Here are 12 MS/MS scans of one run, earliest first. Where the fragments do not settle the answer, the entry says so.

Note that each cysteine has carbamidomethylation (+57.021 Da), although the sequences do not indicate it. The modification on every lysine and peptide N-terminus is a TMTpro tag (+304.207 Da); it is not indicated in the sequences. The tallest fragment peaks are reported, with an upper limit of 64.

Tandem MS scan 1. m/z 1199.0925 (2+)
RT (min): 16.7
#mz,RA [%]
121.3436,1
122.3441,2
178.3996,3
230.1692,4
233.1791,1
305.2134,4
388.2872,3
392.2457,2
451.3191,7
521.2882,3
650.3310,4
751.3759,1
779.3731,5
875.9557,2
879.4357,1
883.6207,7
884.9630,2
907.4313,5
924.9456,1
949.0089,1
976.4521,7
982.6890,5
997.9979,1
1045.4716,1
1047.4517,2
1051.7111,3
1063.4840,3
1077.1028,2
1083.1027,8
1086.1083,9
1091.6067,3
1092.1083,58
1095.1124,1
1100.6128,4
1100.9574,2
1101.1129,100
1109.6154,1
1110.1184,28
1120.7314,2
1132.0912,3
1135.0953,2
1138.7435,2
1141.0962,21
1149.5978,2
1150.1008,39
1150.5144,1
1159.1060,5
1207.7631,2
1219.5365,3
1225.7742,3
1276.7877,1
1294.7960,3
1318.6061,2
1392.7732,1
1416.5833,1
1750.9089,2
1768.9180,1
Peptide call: SEEEQS(ph)SSS(ph)VKK
Certainty: 95%
Peak labels: 451.32 = y1, 883.62 = y2, 982.69 = y3, 392.25 = b1, 521.29 = b2, 650.33 = b3, 779.37 = b4, 907.43 = b5, 1051.71 = y4-H3PO4, 1138.74 = y5-H3PO4, 1225.77 = y6-H3PO4, 1392.77 = y7-H3PO4, 976.45 = b6-H3PO4, 1063.48 = b7-H3PO4, 1150.51 = b8-H3PO4, 1416.58 = b10-H3PO4, 924.95 = b11-H3PO4++, 751.38 = a4, 879.44 = a5, 1150.10 = parent-H3PO4++, 305.21 = intact tag

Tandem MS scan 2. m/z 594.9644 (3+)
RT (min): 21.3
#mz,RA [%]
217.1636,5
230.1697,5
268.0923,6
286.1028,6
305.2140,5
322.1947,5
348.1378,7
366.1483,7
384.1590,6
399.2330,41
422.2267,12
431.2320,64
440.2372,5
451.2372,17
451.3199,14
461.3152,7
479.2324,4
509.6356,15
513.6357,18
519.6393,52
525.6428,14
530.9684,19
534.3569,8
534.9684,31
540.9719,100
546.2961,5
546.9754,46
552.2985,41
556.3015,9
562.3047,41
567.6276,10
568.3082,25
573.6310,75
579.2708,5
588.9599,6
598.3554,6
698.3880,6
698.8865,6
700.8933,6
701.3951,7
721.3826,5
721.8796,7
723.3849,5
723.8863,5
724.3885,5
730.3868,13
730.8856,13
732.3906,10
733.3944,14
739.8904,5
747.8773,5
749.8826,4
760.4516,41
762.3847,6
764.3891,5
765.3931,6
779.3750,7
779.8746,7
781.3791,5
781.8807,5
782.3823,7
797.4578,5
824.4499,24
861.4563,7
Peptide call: RPM(ox)SS(ph)PEM(ox)K
Certainty: 85%
Also possible: RPM(ox)S(ph)SPEM(ox)K (prob. 15%)
Too few site-determining ions to place the modification firmly.
Peak labels (first sequence): 451.32 = y1, 598.36 = y2, 824.45 = y4, 461.32 = b1, 534.36 = y2-CH4SO, 760.45 = y4-CH4SO, 861.46 = b5-H3PO4, 431.23 = b5-H3PO4++, 562.30 = parent-H3PO4+++, 573.63 = parent-CH4SO+++, 588.96 = parent-H2O+++, 305.21 = intact tag

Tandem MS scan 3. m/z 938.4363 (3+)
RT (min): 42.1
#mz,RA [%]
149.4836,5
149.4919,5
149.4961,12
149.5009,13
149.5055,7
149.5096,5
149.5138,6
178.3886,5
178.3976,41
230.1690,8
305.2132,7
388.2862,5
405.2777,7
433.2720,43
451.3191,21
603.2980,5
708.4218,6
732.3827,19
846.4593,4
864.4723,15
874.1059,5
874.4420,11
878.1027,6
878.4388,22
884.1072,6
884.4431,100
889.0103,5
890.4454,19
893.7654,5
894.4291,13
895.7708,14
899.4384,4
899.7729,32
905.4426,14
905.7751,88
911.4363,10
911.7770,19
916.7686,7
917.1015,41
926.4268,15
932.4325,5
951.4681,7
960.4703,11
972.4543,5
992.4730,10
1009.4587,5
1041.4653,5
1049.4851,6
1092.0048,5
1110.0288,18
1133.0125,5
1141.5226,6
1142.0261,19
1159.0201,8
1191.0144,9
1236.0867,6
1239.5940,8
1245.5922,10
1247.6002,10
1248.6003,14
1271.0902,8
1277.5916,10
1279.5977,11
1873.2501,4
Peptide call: QPSDGMERPSSLM(ox)DSS(ph)QEK
Certainty: 55%
Also possible: QPSDGMERPSSLM(ox)DS(ph)SQEK (prob. 30%)
Too few site-determining ions to place the modification firmly.
Peak labels (first sequence): 451.32 = y1, 708.42 = y3, 1041.47 = y15++, 1191.01 = y18++, 433.27 = b1, 732.38 = b4, 1049.49 = b7, 603.30 = b8++, 926.43 = b14++, 864.47 = y5-H3PO4, 992.47 = y15-H3PO4++, 1009.46 = y15-CH4SO++, 1142.03 = y18-H3PO4++, 1159.02 = y18-CH4SO++, 1133.01 = b18-H3PO4++, 405.28 = a1, 905.78 = parent-H3PO4+++, 917.10 = parent-CH4SO+++, 932.43 = parent-H2O+++, 305.21 = intact tag

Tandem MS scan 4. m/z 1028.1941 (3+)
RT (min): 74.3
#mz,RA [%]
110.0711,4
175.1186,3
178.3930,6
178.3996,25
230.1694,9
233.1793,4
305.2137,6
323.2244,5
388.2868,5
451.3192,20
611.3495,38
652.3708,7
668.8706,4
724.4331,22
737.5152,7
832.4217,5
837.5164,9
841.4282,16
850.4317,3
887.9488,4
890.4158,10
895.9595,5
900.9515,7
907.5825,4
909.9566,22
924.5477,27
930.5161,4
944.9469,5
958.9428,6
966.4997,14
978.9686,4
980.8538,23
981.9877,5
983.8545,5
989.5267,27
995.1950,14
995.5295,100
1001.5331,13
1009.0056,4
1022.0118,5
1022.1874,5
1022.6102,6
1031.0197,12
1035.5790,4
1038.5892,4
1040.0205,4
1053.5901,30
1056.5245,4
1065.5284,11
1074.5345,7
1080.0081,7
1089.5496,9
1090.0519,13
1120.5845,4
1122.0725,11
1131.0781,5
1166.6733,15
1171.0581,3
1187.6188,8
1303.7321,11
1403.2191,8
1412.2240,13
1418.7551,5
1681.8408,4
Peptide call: KTS(ph)DANETEDHLESLICK
Certainty: 65%
Also possible: KT(ph)SDANETEDHLESLICK (prob. 35%)
Too few site-determining ions to place the modification firmly.
Peak labels (first sequence): 451.32 = y1, 611.35 = y2, 724.43 = y3, 837.52 = y4, 924.55 = y5, 1053.59 = y6, 1166.67 = y7, 1303.73 = y8, 652.37 = y8++, 1418.76 = y9, 981.99 = y14++, 737.52 = b1, 1120.58 = b4, 890.42 = b10++, 958.94 = b11++, 1080.01 = b13++, 1035.58 = y6-H2O, 907.58 = b3-H3PO4, 1022.61 = b4-H3PO4, 668.87 = b7-H3PO4++, 1681.84 = b10-H3PO4, 841.43 = b10-H3PO4++, 909.96 = b11-H3PO4++, 966.50 = b12-H3PO4++, 1031.02 = b13-H3PO4++, 1074.53 = b14-H3PO4++, 1131.08 = b15-H3PO4++, 1171.06 = b15-H2O++, 1187.62 = b16-H3PO4++, 995.53 = parent-H3PO4+++, 1022.19 = parent-H2O+++, 110.07 = imm. H, 305.21 = intact tag

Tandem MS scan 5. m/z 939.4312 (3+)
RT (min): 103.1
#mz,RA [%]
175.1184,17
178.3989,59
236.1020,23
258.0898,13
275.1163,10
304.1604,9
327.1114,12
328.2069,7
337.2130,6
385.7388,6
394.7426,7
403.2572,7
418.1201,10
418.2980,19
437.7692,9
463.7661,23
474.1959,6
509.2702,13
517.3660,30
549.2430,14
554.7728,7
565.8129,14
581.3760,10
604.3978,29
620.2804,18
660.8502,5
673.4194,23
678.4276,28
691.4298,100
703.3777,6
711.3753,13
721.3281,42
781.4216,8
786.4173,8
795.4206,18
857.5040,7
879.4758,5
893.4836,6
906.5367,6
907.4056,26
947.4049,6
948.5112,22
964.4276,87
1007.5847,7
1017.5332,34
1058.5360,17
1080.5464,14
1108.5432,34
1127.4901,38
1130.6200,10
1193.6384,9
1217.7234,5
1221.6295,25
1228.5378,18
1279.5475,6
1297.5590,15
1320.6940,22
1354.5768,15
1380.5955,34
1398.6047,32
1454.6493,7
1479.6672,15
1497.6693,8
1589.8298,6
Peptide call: LVSSPCCIVTS(ph)TYGWTANMER
Certainty: 95%
Peak labels: 175.12 = y1, 304.16 = y2, 549.24 = y4, 620.28 = y5, 721.33 = y6, 907.41 = y7, 964.43 = y8, 1127.49 = y9, 1228.54 = y10, 418.30 = b1, 517.37 = b2, 604.40 = b3, 691.43 = b4, 948.51 = b6, 1108.54 = b7, 1221.63 = b8, 1320.69 = b9, 947.40 = y8-NH3, 1297.56 = y11-H3PO4, 1398.60 = y12-H3PO4, 1497.67 = y13-H3PO4, 673.42 = b4-H2O, 1080.55 = a7, 1193.64 = a8, 258.09 = internal PC, 418.12 = internal PCC

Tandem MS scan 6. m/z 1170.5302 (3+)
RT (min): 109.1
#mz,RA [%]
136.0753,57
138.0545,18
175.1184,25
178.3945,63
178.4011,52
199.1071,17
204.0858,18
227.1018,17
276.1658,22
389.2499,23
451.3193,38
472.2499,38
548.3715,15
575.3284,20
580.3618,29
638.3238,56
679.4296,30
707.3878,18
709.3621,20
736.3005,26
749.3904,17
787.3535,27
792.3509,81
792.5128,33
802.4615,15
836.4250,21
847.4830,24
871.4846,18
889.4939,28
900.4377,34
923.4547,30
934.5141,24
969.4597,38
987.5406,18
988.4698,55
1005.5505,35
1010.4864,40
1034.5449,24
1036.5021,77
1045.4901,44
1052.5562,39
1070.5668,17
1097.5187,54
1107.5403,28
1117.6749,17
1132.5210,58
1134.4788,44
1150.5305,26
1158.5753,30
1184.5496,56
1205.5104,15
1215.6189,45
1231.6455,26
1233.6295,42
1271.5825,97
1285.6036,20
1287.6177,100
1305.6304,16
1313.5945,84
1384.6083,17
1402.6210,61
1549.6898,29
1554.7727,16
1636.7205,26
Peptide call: SS(ph)LDLSYYPTSSSTSFMSSSSSSSSWLTR
Certainty: 75%
Also possible: S(ph)SLDLSYYPTSSSTSFMSSSSSSSSWLTR (prob. 25%)
Too few site-determining ions to place the modification firmly.
Peak labels (first sequence): 175.12 = y1, 276.17 = y2, 389.25 = y3, 575.33 = y4, 749.39 = y6, 836.43 = y7, 923.45 = y8, 1010.49 = y9, 1097.52 = y10, 1184.55 = y11, 1271.58 = y12, 1402.62 = y13, 1549.69 = y14, 1636.72 = y15, 787.35 = b4, 900.44 = b5, 1150.53 = b7, 1313.59 = b8, 1384.61 = y13-H2O, 802.46 = b5-H3PO4, 889.49 = b6-H3PO4, 969.46 = b6-H2O, 1052.56 = b7-H3PO4, 1132.52 = b7-H2O, 1215.62 = b8-H3PO4, 1285.60 = a8, 199.11 = internal PT, 136.08 = imm. Y

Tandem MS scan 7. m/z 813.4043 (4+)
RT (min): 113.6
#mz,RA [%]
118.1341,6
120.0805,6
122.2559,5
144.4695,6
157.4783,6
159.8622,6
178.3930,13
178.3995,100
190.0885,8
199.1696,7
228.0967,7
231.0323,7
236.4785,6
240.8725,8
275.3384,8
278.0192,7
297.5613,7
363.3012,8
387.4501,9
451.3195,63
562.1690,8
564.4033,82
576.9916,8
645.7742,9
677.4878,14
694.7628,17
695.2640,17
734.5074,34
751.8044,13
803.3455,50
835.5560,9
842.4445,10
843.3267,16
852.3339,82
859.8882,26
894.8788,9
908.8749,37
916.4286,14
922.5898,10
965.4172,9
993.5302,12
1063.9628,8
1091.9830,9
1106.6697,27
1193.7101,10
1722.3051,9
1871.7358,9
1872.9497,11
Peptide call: RSDS(ph)S(ph)GGYNLSDIIQSPSSTGLLK
Certainty: 40%
Also possible: RS(ph)DSS(ph)GGYNLSDIIQSPSSTGLLK (prob. 25%); RS(ph)DS(ph)SGGYNLSDIIQSPSSTGLLK (prob. 20%); RSDSS(ph)GGY(ph)NLSDIIQSPSSTGLLK (prob. 5%)
Too few site-determining ions to place the modification firmly.
Peak labels (first sequence): 451.32 = y1, 564.40 = y2, 677.49 = y3, 734.51 = y4, 835.56 = y5, 922.59 = y6, 1106.67 = y8, 1193.71 = y9, 694.76 = b9++, 852.33 = b12++, 908.87 = b13++, 965.42 = b14++, 645.77 = b9-H3PO4++, 803.35 = b12-H3PO4++, 843.33 = b12-H2O++, 859.89 = b13-H3PO4++, 916.43 = b14-H3PO4++, 1063.96 = b16-H2O++, 695.26 = b9++ 13C

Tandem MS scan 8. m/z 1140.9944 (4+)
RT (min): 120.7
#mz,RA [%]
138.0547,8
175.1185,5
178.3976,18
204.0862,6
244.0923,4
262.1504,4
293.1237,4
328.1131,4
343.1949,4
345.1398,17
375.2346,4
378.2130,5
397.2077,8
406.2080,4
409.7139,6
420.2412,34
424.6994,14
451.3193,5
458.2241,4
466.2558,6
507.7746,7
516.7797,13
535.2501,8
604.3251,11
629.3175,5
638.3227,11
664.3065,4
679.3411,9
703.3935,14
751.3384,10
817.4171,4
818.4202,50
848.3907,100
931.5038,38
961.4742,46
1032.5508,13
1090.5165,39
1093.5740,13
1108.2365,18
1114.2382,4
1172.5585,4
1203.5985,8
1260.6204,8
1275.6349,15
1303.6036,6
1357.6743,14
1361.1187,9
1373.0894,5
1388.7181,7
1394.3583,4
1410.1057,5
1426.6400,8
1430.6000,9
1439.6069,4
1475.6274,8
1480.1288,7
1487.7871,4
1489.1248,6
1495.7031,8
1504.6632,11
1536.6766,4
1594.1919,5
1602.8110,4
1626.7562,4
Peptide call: DPSVDITQDLVDES(ph)EEERFDDMSS(ph)PGLELPSCELSR
Certainty: 90%
Also possible: DPSVDITQDLVDES(ph)EEERFDDMS(ph)SPGLELPSCELSR (prob. 10%)
Too few site-determining ions to place the modification firmly.
Peak labels (first sequence): 175.12 = y1, 262.15 = y2, 375.23 = y3, 664.31 = y5, 751.34 = y6, 848.39 = y7, 424.70 = y7++, 961.47 = y8, 1090.52 = y9, 1203.60 = y10, 1260.62 = y11, 1357.67 = y12, 679.34 = y12++, 420.24 = b1, 604.33 = b3, 703.39 = b4, 818.42 = b5, 931.50 = b6, 1032.55 = b7, 1275.63 = b9, 1388.72 = b10, 1487.79 = b11, 1602.81 = b12, 1410.11 = b21++, 1475.63 = b22++, 1172.56 = b18-H3PO4++, 1303.60 = b20-H3PO4++, 1361.12 = b21-H3PO4++, 1426.64 = b22-H3PO4++, 244.09 = internal QD, 343.19 = internal ITQ, 345.14 = internal TQD, 397.21 = internal PGLE, 458.22 = internal DITQ

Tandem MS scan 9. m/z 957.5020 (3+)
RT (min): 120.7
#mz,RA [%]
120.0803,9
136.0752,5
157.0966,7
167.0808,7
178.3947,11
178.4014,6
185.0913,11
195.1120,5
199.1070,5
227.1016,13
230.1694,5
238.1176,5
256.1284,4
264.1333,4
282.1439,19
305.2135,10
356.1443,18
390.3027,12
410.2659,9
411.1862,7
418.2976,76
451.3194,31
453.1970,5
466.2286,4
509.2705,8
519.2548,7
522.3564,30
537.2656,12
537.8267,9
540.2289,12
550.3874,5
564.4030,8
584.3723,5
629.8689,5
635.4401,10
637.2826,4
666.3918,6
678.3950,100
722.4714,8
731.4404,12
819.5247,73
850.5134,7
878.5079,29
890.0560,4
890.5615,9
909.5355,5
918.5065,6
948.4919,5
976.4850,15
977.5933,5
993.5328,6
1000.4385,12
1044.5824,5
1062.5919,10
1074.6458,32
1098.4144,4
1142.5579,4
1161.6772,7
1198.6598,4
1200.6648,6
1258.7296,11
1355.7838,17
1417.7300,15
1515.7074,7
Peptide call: IPS(ph)FFPSPEEPPSPSAPSIAK
Certainty: 99%
Peak labels: 451.32 = y1, 522.36 = y2, 635.44 = y3, 722.47 = y4, 819.52 = y5, 410.27 = y5++, 890.56 = y6, 977.59 = y7, 1074.65 = y8, 537.83 = y8++, 1161.68 = y9, 1258.73 = y10, 629.87 = y10++, 1355.78 = y11, 678.40 = y11++, 418.30 = b1, 976.49 = b5, 1515.71 = b10, 584.37 = b3-H3PO4, 731.44 = b4-H3PO4, 878.51 = b5-H3PO4, 1062.59 = b7-H3PO4, 1142.56 = b7-H2O, 1417.73 = b10-H3PO4, 390.30 = a1, 948.49 = a5, 157.10 = internal PS-CO, 167.08 = internal PS-H2O, 185.09 = internal PS, 195.11 = internal PP, 199.11 = internal PE-CO, 227.10 = internal PE, 238.12 = internal PSA-H2O, 256.13 = internal PSA, 264.13 = internal PSP-H2O, 282.14 = internal PSP, 356.14 = internal PEE, 411.19 = internal PSPE, 453.20 = internal PEEP, 466.23 = internal PPSPS, 537.27 = internal PPSPSA, 540.23 = internal PSPEE, 637.28 = internal PSPEEP, 120.08 = imm. F, 305.21 = intact tag

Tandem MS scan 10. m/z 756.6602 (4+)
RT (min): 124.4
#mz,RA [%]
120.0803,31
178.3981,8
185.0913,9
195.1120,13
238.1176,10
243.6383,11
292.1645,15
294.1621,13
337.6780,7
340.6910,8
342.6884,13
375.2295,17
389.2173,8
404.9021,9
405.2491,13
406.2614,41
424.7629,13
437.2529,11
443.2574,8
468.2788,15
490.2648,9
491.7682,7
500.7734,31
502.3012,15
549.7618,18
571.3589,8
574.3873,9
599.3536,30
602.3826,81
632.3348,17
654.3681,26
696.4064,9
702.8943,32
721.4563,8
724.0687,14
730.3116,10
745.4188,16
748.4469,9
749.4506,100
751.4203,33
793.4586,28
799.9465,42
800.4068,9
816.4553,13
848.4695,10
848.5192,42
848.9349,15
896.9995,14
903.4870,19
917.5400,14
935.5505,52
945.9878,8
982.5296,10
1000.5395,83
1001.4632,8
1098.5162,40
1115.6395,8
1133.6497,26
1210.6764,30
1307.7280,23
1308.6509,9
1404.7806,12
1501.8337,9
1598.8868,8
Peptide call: TPVFVSPTPPPPPPPLPSALSTS(ph)SLR
Certainty: 40%
Also possible: TPVFVSPTPPPPPPPLPSALS(ph)TSSLR (prob. 30%); TPVFVSPTPPPPPPPLPSALSTSS(ph)LR (prob. 20%); TPVFVSPTPPPPPPPLPSALST(ph)SSLR (prob. 10%)
Too few site-determining ions to place the modification firmly.
Peak labels (first sequence): 730.31 = y6, 1001.46 = y9, 1098.52 = y10, 549.76 = y10++, 1308.65 = y12, 800.41 = y15++, 848.93 = y16++, 945.99 = y18++, 406.26 = b1, 602.38 = b3, 749.45 = b4, 848.52 = b5, 935.55 = b6, 1133.65 = b8, 632.33 = y6-H3PO4, 745.42 = y7-H3PO4, 816.46 = y8-H3PO4, 903.49 = y9-H3PO4, 1000.54 = y10-H3PO4, 500.77 = y10-H3PO4++, 1210.68 = y12-H3PO4, 1307.73 = y13-H3PO4, 654.37 = y13-H3PO4++, 1404.78 = y14-H3PO4, 702.89 = y14-H3PO4++, 1501.83 = y15-H3PO4, 751.42 = y15-H3PO4++, 1598.89 = y16-H3PO4, 799.95 = y16-H3PO4++, 848.47 = y17-H3PO4++, 897.00 = y18-H3PO4++, 917.54 = b6-H2O, 1115.64 = b8-H2O, 574.39 = a3, 721.46 = a4, 185.09 = internal SP, 195.11 = internal PP, 292.16 = internal PPP, 389.22 = internal PPPP, 405.25 = internal PPPL, 490.26 = internal PTPPP, 502.30 = internal PPPPL, 599.35 = internal PPPPPL, 120.08 = imm. F

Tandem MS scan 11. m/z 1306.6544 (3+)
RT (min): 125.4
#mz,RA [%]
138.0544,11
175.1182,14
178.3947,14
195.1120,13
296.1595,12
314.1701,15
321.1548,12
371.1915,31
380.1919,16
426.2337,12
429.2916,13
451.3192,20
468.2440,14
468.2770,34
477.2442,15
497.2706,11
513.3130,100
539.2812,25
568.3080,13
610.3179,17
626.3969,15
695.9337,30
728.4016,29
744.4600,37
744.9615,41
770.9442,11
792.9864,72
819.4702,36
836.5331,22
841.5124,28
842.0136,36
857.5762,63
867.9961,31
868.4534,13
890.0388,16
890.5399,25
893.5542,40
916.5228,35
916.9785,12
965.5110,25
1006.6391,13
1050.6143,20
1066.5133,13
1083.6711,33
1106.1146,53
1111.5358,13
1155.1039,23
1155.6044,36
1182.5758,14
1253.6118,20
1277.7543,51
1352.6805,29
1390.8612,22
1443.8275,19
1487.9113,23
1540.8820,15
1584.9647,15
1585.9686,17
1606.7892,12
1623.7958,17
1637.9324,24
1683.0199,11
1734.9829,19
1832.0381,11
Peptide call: YPLCSADAAVSTT(ph)PPGS(ph)PPPPPPLPEPPVLK
Certainty: 45%
Also possible: YPLCSADAAVS(ph)TTPPGS(ph)PPPPPPLPEPPVLK (prob. 20%); YPLCSADAAVST(ph)TPPGS(ph)PPPPPPLPEPPVLK (prob. 20%)
Too few site-determining ions to place the modification firmly.
Peak labels (first sequence): 451.32 = y1, 857.58 = y5, 429.29 = y5++, 1083.67 = y7, 1390.86 = y10, 695.93 = y10++, 1487.91 = y11, 744.46 = y11++, 1584.96 = y12, 792.99 = y12++, 841.51 = y13++, 890.04 = y14++, 468.28 = b1, 1111.54 = b7, 1182.58 = b8, 1253.61 = b9, 1352.68 = b10, 1623.80 = b13-H3PO4, 744.96 = y11++ 13C, 842.01 = y13++ 13C, 890.54 = y14++ 13C, 1585.97 = y12 13C

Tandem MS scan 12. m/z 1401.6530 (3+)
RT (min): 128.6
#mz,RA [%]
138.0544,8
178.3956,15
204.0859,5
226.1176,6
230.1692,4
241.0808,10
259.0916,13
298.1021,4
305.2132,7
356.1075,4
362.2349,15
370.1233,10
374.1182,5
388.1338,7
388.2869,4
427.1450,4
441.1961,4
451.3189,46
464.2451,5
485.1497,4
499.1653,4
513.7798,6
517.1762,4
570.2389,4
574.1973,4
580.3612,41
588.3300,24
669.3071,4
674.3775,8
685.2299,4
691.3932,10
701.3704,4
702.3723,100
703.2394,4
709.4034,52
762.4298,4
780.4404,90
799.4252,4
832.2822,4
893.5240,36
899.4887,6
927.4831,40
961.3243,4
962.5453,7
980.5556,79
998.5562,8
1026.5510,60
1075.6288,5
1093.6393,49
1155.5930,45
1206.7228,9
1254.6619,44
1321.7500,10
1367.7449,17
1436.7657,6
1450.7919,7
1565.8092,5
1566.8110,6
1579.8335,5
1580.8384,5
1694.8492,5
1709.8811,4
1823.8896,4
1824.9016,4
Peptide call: GPENPQVEVLS(ph)EEEGEEEEEEEDILSLAEEK
Certainty: 99%
Peak labels: 451.32 = y1, 580.36 = y2, 709.40 = y3, 780.44 = y4, 893.52 = y5, 980.56 = y6, 1093.64 = y7, 1206.72 = y8, 1321.75 = y9, 1450.79 = y10, 1579.83 = y11, 362.23 = b1, 588.33 = b3, 702.37 = b4, 799.43 = b5, 927.48 = b6, 1026.55 = b7, 1155.59 = b8, 1254.66 = b9, 1367.74 = b10, 691.39 = y3-H2O, 762.43 = y4-H2O, 962.55 = y6-H2O, 1075.63 = y7-H2O, 1436.77 = b11-H3PO4, 1565.81 = b12-H3PO4, 1694.85 = b13-H3PO4, 1823.89 = b14-H3PO4, 674.38 = a4, 899.49 = a6, 998.56 = a7, 226.12 = internal PQ, 241.08 = internal EE-H2O, 259.09 = internal EE, 356.11 = internal EED-H2O, 370.12 = internal EEE-H2O, 374.12 = internal EED, 388.13 = internal EEE, 517.18 = internal EEEE, 305.21 = intact tag, 1566.81 = b12-H3PO4 13C, 1580.84 = y11 13C, 1824.90 = b14-H3PO4 13C

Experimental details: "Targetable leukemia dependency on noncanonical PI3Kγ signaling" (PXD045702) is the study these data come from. The biological source of the sample is Homo sapiens. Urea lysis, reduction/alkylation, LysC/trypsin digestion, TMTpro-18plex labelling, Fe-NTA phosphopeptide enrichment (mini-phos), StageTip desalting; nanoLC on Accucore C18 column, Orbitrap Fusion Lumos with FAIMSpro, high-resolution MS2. Recorded for this sample: extract: phosphopeptide enrichment (Fe-NTA). Digested with trypsin. Instrument: Orbitrap Fusion Lumos, HCD.